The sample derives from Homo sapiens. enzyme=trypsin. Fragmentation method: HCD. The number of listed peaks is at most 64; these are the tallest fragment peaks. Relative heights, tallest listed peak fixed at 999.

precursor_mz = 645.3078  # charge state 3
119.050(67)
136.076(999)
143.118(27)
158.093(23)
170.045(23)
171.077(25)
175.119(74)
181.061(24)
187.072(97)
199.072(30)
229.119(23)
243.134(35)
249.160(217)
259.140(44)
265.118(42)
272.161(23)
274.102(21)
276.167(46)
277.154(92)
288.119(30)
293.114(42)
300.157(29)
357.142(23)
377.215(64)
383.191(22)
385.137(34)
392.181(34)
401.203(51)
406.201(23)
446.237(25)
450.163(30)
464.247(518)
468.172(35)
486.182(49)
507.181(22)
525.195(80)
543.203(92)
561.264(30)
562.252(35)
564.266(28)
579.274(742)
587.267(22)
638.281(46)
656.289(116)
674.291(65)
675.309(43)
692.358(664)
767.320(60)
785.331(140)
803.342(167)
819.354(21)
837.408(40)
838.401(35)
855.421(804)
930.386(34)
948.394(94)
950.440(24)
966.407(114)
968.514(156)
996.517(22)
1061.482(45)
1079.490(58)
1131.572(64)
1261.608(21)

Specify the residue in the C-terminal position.
Residue: arginine (R).

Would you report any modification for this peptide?
None to report.

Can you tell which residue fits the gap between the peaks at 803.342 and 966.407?
Spacing 163.065 -> tyrosine (Y), residue mass 163.063.

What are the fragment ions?
175.12 is y1 +R; 276.17 is y2 +T; 377.22 is y3 +T; 464.25 is y4 +S; 579.27 is y5 +D; 692.36 is y6 +L; 855.42 is y7 +Y; 968.51 is y8 +L; 1131.57 is y9 +Y; 274.10 is b3 +ESG; 803.34 is b8; 966.41 is b9 +Y; 1079.49 is b10 +L; 158.09 is y1-NH3; 259.14 is y2-NH3; 446.24 is y4-H2O; 561.26 is y5-H2O; 562.25 is y5-NH3; 837.41 is y7-H2O; 838.40 is y7-NH3; 199.07 is b2-H2O; 385.14 is b4-H2O; 486.18 is b5-H2O; 543.20 is b6-H2O; 656.29 is b7-H2O; 785.33 is b8-H2O; 948.39 is b9-H2O; 1061.48 is b10-H2O; 187.07 is internal GE; 229.12 is internal LD; 243.13 is internal LE; 249.16 is internal YL-CO; 265.12 is internal EY-CO; 272.16 is internal TGL; 277.15 is internal YL; 288.12 is internal GET; 293.11 is internal EY; 300.16 is internal GLE; 392.18 is internal YLD; 401.20 is internal ETGL; 136.08 is immonium Y

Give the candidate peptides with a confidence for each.
ESGETGLEYLYLDSTTR
Chance of being right: 99%

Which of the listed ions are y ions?
y1, y2, y3, y4, y5, y6, y7, y8 and y9.

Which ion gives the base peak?
The ion immonium Y gives the peak at m/z 136.076; it corresponds to the immonium ion of tyrosine.